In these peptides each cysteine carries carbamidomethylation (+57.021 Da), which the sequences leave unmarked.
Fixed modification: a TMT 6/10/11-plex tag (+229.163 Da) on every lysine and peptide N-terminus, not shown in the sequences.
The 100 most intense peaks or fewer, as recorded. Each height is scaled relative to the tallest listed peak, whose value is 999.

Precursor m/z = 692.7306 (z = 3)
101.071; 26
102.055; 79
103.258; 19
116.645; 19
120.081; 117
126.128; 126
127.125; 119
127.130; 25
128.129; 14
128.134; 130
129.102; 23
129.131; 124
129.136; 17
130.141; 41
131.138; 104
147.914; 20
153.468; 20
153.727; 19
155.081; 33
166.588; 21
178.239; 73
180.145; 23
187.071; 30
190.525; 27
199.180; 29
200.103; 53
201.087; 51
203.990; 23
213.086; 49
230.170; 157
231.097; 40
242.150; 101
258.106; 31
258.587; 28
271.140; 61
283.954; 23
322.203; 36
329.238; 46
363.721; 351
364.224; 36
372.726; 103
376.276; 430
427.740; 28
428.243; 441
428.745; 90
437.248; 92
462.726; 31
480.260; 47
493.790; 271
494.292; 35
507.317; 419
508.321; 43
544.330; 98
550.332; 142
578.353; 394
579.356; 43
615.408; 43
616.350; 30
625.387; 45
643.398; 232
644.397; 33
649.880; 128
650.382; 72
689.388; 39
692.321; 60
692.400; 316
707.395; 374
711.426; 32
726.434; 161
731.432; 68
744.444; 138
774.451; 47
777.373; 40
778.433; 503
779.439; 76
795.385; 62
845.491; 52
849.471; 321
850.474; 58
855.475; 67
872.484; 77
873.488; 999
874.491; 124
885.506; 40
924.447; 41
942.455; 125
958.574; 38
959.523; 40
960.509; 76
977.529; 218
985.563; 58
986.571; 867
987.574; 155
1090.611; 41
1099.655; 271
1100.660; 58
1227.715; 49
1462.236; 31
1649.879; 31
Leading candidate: VAGSVTELIQAAEAMK
Match probability: 0.99
Modifications: only the fixed ones | Molecular formula: C85[13C]8H160N20[15N]2O28S | Theoretical neutral mass: 2075.1702 Da | Mass error: -0.1 ppm | Intensity explained: 69% | Cleavages seen: 13 of 15 | Protein: Talin 1 (TLN1, A0ABI7X3Y4) | Taxon: Felis catus | Order not shown by the fragments: A2-S4
Assigned peaks: 101.071 Imm-Q, 102.055 Imm-E, 126.128 reporter ion, 127.125 reporter ion, 127.130 reporter ion, 128.129 reporter ion, 128.134 reporter ion, 129.131 reporter ion, 129.136 reporter ion, 130.141 reporter ion, 131.138 reporter ion, 200.103 QA internal, 201.087 AE internal, 213.086 TE-H2O internal, 230.170 tag ion, 231.097 TE internal, 242.150 IQ internal, 271.140 QAA internal, 329.238 b1, 376.276 y1, 480.260 y7-H2O^2, 507.317 y2, 508.321 y2 iso1, 544.330 b4, 578.353 y3, 579.356 y3 iso1, 625.387 b5-H2O, 643.398 b5, 644.397 b5 iso1, 689.388 y4-H2O, 707.395 y4, 726.434 b6-H2O, 744.444 b6, 778.433 y5, 779.439 y5 iso1, 845.491 a7, 849.471 y6, 850.474 y6 iso1, 855.475 b7-H2O, 873.488 b7, 874.491 b7 iso1, 958.574 a8, 959.523 y7-H2O, 960.509 y7-NH3, 977.529 y7, 986.571 b8, 987.574 b8 iso1, 1090.611 y8, 1099.655 b9, 1100.660 b9 iso1, 1227.715 b10

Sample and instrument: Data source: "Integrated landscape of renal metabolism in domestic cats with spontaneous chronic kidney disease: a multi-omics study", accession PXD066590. organism=Felis catus. Experimental condition: material: kidney medulla. The proteins were cleaved with trypsin. Recorded on Orbitrap Fusion Lumos.